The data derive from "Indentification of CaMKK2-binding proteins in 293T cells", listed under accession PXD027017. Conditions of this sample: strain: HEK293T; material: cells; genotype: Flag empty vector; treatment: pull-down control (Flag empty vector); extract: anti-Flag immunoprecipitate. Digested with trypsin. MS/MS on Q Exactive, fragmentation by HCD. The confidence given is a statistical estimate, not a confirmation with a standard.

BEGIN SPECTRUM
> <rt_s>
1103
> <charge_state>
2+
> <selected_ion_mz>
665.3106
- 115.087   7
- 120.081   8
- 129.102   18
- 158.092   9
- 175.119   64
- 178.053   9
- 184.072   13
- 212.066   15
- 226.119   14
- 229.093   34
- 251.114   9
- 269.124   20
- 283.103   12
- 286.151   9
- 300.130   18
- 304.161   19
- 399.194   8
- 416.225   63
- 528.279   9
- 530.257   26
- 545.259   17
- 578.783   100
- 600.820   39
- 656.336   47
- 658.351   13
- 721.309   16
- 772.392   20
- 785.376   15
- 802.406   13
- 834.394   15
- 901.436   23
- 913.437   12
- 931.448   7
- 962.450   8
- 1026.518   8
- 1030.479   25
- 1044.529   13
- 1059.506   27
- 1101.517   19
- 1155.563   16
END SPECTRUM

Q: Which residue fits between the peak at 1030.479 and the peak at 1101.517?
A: Gap 71.038: alanine (A), residue mass 71.037.

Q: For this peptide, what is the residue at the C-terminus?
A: It is arginine (R).

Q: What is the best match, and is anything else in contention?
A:
#1 NNAEENLEPSGR (confidence 0.90)

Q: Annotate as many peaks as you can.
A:
m/z 175.119: y1
m/z 416.225: y4
m/z 658.351: y6
m/z 772.392: y7
m/z 901.436: y8
m/z 1030.479: y9
m/z 1101.517: y10
m/z 229.093: b2
m/z 300.130: b3
m/z 158.092: y1-NH3
m/z 399.194: y4-NH3
m/z 212.066: b2-NH3
m/z 283.103: b3-NH3
Further peaks fit a co-eluting peptide: ERLEQEQLER/2 at m/z 665.34, with b2 286.151, y2 304.161, b4 528.279, b5 656.336, b6 785.376, y6 802.406, b7 913.437, y7 931.448, b8 1026.518, y8 1044.529, b9 1155.563